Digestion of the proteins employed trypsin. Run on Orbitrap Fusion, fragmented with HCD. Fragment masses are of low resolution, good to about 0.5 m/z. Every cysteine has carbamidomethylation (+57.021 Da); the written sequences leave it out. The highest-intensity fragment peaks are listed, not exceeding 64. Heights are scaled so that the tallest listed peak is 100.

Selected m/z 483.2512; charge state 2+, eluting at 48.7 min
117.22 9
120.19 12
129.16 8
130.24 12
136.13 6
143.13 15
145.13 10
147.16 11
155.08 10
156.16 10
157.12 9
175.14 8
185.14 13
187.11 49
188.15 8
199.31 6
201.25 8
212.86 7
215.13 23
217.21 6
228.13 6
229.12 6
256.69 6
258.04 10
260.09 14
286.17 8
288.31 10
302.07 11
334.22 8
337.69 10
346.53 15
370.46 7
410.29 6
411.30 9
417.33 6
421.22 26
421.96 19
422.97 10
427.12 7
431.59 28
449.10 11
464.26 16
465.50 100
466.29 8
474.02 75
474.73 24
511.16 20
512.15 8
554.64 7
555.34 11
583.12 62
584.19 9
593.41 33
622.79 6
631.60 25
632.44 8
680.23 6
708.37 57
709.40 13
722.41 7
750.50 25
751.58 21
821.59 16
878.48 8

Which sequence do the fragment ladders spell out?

For precursor m/z 483.2512 and charge 2+: neutral mass 964.488 Da.

The y ladder begins at 19.018 (water plus a proton) and is read from the C-terminus:
y1 147.16: +128.14 = K/Q
y2 260.09: +112.93 = L/I
y4 464.26: +204.17 = a gap that could be F + G, or G + M(+15.99)
y5 593.41: +129.15 = E
y6 708.37: +114.96 = D
y7 821.59: +113.22 = L/I
y8 878.48: +56.89 = G
Spacing between the final y ion and MH+: 87.02 = S

b series | from N-terminus | start H+ (1.007):
b2 145.13: +144.12 = a gap that could be G + S
b3 258.04: +112.91 = L/I

Sequence with mass gaps: SGLDE<gap 204.17>L(K/Q). I and L are not distinguished.

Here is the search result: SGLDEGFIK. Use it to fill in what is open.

- GF: calculated 204.090, observed 204.17
The whole peptide comes to 964.487 Da, against 964.488 measured.

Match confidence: 0.99
Fragment annotation:
ion	m/z
a2	117.22
imm. F	120.19
y1-H2O	129.16
b2	145.13
y1	147.16
b3	258.04
y2	260.09
y7²⁺	411.30
y4	464.26
parent-H2O²⁺	474.02
y5	593.41
y6	708.37
y6 M+1	709.40
y7	821.59
y8	878.48